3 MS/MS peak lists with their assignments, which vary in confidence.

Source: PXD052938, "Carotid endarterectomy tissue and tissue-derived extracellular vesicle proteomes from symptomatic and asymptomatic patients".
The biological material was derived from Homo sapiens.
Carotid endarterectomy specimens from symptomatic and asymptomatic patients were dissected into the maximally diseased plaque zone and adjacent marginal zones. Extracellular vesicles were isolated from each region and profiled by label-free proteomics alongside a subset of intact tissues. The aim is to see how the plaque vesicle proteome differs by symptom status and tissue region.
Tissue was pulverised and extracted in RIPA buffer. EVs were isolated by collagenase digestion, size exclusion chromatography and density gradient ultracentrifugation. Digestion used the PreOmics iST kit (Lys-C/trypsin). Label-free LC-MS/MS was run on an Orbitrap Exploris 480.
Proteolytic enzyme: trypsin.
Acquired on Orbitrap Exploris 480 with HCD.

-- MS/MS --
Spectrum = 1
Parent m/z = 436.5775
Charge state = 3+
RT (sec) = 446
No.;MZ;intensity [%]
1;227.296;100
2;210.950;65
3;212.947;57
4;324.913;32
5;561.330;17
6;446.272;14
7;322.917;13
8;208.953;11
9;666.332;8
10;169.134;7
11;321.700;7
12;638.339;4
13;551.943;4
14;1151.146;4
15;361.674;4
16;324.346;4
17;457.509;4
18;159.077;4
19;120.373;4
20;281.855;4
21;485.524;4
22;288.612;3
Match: DASVRHPVTVAR (80%)
Neutral mass: 1306.711 Da
Annotated peaks:
ion	m/z
a2	159.08
y6++	321.70
y4	446.27
y10++	561.33
a6	638.34
b6	666.33

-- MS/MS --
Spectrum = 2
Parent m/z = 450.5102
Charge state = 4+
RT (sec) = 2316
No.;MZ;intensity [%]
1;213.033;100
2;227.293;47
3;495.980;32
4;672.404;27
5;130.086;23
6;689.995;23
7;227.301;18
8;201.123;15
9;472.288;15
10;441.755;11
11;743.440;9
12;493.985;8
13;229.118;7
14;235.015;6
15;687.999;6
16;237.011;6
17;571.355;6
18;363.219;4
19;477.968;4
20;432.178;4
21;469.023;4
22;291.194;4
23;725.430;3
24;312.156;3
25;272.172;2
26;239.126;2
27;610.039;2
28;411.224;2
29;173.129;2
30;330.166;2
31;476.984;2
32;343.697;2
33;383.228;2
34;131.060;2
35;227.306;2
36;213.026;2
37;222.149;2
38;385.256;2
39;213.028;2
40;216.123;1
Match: unidentified
Neutral mass: 1798.012 Da

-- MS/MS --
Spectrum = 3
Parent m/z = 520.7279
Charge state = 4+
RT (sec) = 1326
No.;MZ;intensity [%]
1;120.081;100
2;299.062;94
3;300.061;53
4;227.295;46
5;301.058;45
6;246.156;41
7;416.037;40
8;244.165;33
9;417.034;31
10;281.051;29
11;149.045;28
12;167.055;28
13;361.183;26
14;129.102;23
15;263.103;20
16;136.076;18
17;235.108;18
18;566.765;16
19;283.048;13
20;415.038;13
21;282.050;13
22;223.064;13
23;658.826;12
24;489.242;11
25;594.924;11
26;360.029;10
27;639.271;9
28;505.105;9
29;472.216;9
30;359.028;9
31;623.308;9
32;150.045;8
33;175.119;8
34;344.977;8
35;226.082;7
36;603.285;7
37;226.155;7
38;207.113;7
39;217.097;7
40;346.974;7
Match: TNTC(+57.02)RGC(+57.02)NHLVC(+57.02)RDC(+57.02)R selected as M+1 (30%)
Neutral mass: 2078.882 Da (M+1 peak)
Annotated peaks:
ion	m/z
y1	175.12